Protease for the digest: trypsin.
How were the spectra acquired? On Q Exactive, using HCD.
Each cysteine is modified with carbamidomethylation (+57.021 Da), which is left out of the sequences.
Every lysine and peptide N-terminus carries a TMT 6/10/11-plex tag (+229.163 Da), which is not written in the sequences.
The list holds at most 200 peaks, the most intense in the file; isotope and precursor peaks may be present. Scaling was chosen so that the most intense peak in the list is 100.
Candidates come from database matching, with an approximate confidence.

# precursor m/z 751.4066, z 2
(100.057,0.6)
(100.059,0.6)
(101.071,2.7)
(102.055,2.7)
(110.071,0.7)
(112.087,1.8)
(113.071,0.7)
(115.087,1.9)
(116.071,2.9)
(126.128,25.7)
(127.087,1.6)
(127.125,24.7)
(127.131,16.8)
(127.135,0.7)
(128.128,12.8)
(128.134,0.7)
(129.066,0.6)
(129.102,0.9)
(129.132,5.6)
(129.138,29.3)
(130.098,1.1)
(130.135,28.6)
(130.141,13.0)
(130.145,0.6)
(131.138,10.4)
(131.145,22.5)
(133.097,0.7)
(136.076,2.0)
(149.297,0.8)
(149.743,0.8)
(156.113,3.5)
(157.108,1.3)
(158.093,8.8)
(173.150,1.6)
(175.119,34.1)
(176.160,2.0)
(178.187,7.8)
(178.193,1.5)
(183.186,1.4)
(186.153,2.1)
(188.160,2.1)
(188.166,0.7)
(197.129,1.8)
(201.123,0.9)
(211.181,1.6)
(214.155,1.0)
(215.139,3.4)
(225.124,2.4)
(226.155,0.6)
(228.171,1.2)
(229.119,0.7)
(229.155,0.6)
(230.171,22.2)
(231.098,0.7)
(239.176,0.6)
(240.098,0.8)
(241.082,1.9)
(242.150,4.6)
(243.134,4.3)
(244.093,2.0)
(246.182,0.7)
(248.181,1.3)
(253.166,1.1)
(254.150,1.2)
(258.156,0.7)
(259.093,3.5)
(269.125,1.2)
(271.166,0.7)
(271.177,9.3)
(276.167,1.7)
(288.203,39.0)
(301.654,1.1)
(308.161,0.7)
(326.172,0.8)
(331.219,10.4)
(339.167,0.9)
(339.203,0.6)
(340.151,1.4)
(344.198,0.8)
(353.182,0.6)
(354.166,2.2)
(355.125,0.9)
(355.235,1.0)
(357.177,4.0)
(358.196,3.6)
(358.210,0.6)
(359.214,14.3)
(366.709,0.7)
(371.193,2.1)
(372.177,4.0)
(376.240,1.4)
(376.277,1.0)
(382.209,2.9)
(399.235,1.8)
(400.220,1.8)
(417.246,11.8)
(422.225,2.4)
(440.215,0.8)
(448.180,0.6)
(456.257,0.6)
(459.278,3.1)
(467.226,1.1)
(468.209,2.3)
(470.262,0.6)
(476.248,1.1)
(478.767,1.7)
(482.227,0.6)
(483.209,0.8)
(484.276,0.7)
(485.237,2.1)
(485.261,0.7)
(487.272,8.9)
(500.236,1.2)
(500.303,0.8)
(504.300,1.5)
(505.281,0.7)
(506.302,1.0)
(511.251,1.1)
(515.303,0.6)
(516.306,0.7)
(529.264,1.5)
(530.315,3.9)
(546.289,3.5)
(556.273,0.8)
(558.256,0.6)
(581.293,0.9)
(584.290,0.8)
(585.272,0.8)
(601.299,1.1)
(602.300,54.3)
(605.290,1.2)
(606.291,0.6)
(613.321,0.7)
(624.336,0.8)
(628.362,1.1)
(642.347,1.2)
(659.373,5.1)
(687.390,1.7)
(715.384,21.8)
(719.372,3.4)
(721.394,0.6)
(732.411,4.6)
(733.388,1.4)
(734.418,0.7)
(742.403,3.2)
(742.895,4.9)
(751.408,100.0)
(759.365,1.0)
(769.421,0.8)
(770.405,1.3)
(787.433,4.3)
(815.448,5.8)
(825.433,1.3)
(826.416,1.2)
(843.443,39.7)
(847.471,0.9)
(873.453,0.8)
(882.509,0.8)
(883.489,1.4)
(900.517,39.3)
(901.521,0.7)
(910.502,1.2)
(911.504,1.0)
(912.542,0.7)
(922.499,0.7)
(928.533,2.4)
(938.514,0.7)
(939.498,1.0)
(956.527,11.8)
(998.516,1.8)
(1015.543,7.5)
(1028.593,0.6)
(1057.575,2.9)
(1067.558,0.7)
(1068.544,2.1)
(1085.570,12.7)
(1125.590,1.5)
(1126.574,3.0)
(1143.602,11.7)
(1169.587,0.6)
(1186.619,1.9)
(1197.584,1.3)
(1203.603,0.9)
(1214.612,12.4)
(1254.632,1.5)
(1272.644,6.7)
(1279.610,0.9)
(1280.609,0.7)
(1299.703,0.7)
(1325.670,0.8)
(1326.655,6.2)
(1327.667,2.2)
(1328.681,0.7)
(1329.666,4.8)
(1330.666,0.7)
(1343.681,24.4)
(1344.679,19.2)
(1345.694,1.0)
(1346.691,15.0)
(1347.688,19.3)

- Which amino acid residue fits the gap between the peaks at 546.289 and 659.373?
  The two peaks differ by 113.084; this matches leucine or isoleucine (L/I), residue mass 113.084.

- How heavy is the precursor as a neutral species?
  1500.799 Da, obtained as 2 × (m/z − 1.00728).

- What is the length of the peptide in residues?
  The peptide has 10 residues.

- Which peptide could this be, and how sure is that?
  * EQDLQLEELR, confident

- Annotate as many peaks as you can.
  175.119 is y1, 288.203 is y2, 417.246 is y3, 546.289 is y4, 659.373 is y5, 787.433 is y6, 900.517 is y7, 1015.543 is y8, 1143.602 is y9, 359.214 is b1, 487.272 is b2, 602.300 is b3, 715.384 is b4, 843.443 is b5, 956.527 is b6, 1085.570 is b7, 1214.612 is b8, 157.108 is y1-H2O, 158.093 is y1-NH3, 271.177 is y2-NH3, 399.235 is y3-H2O, 400.220 is y3-NH3, 529.264 is y4-NH3, 642.347 is y5-NH3, 769.421 is y6-H2O, 770.405 is y6-NH3, 882.509 is y7-H2O, 883.489 is y7-NH3, 998.516 is y8-NH3, 1125.590 is y9-H2O, 1126.574 is y9-NH3, 584.290 is b3-H2O, 585.272 is b3-NH3, 825.433 is b5-H2O, 826.416 is b5-NH3, 938.514 is b6-H2O, 939.498 is b6-NH3, 1067.558 is b7-H2O, 1068.544 is b7-NH3, 1197.584 is b8-NH3, 331.219 is a1, 459.278 is a2, 687.390 is a4, 815.448 is a5, 928.533 is a6, 1057.575 is a7, 1186.619 is a8, 742.403 is precursor-H2O(2+), 742.895 is precursor-NH3(2+), 751.408 is precursor(2+), 201.123 is internal DL-CO, 214.155 is internal LQ-CO, 215.139 is internal LE-CO, 225.124 is internal LE-H2O, 229.119 is internal DL, 231.098 is internal EE-CO, 241.082 is internal EE-H2O, 242.150 is internal LQ, 243.134 is internal LE, 244.093 is internal QD, 259.093 is internal EE, 353.182 is internal QLE-H2O, 354.166 is internal LEE-H2O, 355.235 is internal LQL, 357.177 is internal QDL, 371.193 is internal QLE, 372.177 is internal LEE, 470.262 is internal DLQL, 484.276 is internal LQLE, 485.237 is internal QDLQ, 485.261 is internal LEEL, 500.236 is internal QLEE, 101.071 is immonium Q, 102.055 is immonium E, 112.087 is immonium R-NH3, 230.171 is whole tag, 126.128 is reporter ion, 127.125 is reporter ion, 127.131 is reporter ion, 127.135 is reporter ion, 128.128 is reporter ion, 128.134 is reporter ion, 129.132 is reporter ion, 129.138 is reporter ion, 130.135 is reporter ion, 130.141 is reporter ion, 130.145 is reporter ion, 131.138 is reporter ion, 131.145 is reporter ion, 901.521 is y7 iso1

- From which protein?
  General vesicular transport factor p115 (USO1, O60763), residues 661 to 670.

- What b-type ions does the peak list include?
  b1, b2, b3, b4, b5, b6, b7 and b8.